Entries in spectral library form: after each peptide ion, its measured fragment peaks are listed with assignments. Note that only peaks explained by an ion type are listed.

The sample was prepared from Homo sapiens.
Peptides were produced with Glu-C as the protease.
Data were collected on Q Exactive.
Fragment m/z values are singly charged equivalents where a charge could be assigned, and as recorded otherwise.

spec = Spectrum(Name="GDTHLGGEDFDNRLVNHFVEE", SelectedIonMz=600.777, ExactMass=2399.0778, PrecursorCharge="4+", peakList={173.056: (8, "b2"), 259.092: (37, "y2-H2O"), 352.198: (11, "int(THL)"), 383.167: (21, "a4"), 411.162: (28, "b4"), 496.252: (17, "a5"), 524.246: (35, "b5"), 581.267: (14, "b6"), 638.288: (16, "b7"), 767.332: (17, "b8"), 882.358: (25, "b9"), 1354.627: (14, "y11-NH3"), 1371.669: (26, "y11"), 1518.733: (8, "y12"), 1527.682: (9, "b14"), 1615.764: (11, "y13-H2O"), 1626.747: (15, "b15"), 1633.762: (9, "y13"), 1722.782: (30, "b16-H2O"), 1740.793: (100, "b16"), 1849.858: (34, "a17"), 1859.834: (12, "b17-H2O"), 1877.851: (59, "b17")})
Probability: 99%

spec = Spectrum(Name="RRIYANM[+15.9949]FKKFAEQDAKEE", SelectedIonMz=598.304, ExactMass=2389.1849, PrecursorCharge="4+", peakList={259.092: (40, "y2-H2O"), 405.198: (11, "y3"), 476.235: (14, "y4"), 591.261: (8, "y5"), 662.870: (8, "b10^2"), 702.299: (7, "y6-NH3"), 719.325: (7, "y6"), 746.441: (7, "a6"), 774.436: (6, "b6"), 848.365: (6, "y7"), 919.403: (13, "y8"), 921.476: (11, "b7"), 1004.542: (6, "b8-CH4SO"), 1068.543: (5, "b8"), 1132.639: (39, "b9-CH4SO"), 1260.734: (34, "b10-CH4SO"), 1324.729: (13, "b10"), 1407.800: (20, "b11-CH4SO"), 1443.804: (6, "a11"), 1453.783: (5, "b11-H2O"), 1471.797: (15, "b11"), 1478.838: (23, "b12-CH4SO"), 1542.837: (19, "b12"), 1607.878: (22, "b13-CH4SO"), 1671.883: (22, "b13"), 1782.917: (6, "b14-NH3"), 1799.933: (13, "b14"), 1850.965: (53, "b15-CH4SO"), 1897.937: (12, "b15-NH3"), 1914.965: (48, "b15"), 1922.003: (55, "b16-CH4SO"), 1968.980: (14, "b16-NH3"), 1986.002: (44, "b16"), 2050.093: (12, "b17-CH4SO"), 2179.140: (30, "b18-CH4SO"), 2225.125: (24, "b18-H2O"), 2243.138: (33, "b18"), 2390.196: (100, "precursor")})
Probability: 99%